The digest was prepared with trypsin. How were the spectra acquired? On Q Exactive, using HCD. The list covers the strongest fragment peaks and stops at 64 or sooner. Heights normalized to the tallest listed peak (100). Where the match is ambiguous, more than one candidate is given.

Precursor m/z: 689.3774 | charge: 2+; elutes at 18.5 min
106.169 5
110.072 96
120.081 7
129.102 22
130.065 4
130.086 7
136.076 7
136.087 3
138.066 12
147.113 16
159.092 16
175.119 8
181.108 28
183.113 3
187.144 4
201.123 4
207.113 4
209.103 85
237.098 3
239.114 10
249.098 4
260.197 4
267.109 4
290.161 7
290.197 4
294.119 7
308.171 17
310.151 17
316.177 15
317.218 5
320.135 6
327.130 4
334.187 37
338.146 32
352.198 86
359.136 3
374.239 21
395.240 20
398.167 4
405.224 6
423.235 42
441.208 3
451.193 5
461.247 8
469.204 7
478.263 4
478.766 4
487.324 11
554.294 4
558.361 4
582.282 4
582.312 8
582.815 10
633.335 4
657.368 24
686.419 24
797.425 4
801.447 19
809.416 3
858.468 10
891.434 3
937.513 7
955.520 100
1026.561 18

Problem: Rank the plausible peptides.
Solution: LTHAPGN[Deamidated]GAAIGGLK, probability 0.99

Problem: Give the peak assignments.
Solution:
- imm(H), 110.07
- y1-H2O, 129.10
- y1-NH3, 130.09
- y1, 147.11
- internal-HA-CO, 181.11
- a2, 187.14
- internal-HA, 209.10
- internal-TH, 239.11
- y2, 260.20
- internal-THA, 310.15
- y3, 317.22
- internal-PGN[Deamidated]G, 327.13
- b3-H2O, 334.19
- b3, 352.20
- y4, 374.24
- a4, 395.24
- internal-PGN[Deamidated]GA, 398.17
- b4-H2O, 405.22
- b4, 423.24
- internal-PGN[Deamidated]GAA, 469.20
- y11++, 478.26
- y11++ isotope, 478.77
- y5, 487.32
- y6, 558.36
- y13++, 582.31
- y13++ isotope, 582.82
- y8, 686.42
- y9, 801.45
- y10, 858.47
- b10, 891.43
- y11, 955.52
- y12, 1026.56

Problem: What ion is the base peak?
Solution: The ion observed at m/z 955.520 is y11. It represents the last 11 residues (PGNGAAIGGLK), charge 1+.

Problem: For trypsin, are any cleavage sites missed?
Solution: There are none.

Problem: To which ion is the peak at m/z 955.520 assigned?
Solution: The ion y11 gives the peak at m/z 955.520; it corresponds to the last 11 residues (PGNGAAIGGLK), charge 1+.